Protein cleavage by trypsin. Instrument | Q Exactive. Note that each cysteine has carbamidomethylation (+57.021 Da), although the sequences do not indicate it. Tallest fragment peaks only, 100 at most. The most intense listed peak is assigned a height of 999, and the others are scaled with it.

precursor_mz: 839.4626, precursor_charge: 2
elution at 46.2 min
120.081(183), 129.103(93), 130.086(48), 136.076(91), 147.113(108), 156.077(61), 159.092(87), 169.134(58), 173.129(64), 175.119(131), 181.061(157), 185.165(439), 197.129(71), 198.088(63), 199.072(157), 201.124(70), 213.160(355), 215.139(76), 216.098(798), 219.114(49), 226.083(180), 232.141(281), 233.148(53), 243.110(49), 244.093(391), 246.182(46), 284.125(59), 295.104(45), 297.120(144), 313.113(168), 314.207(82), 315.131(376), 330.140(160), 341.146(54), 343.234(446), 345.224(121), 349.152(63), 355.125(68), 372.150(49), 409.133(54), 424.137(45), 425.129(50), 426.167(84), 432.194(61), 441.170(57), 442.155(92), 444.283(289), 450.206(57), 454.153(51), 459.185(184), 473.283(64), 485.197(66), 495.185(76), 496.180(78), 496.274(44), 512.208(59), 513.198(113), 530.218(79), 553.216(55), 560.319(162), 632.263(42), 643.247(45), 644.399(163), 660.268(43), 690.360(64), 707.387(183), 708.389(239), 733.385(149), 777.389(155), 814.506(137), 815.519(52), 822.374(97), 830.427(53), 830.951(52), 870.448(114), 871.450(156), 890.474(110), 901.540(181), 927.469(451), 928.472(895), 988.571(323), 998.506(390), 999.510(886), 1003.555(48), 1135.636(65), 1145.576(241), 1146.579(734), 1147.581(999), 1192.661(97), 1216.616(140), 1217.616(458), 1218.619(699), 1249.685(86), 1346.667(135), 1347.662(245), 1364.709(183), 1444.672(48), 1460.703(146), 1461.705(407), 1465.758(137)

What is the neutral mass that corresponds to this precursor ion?
From (m/z − 1.00728) × 2 we get 1676.911 Da.

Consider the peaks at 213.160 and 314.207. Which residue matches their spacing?
Subtraction gives 101.047, which matches the residue mass of threonine (T) (101.048).

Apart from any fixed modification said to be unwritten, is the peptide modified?
None.

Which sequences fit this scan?
1) VLTDGGFSSGITVTPVK, confident, 99%

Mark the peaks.
y3 343.234; a2 185.165; b2 213.160; y10 988.571; y4 444.283; imm. F 120.081; y14 1364.709; y9 901.540; y6 644.399; y15^2+ 733.385; b13-18 1216.616; y15 1465.758; y8 814.506; y1 147.113; y12 1192.661; y1-18 129.103; y13 1249.685; b3 314.207; y11 1135.636; internal GGFS 349.152; p-17^2+ 830.951; y1-17 130.086; y2 246.182

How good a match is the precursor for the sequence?
+7.2 ppm, based on a calculated m/z of 839.4565.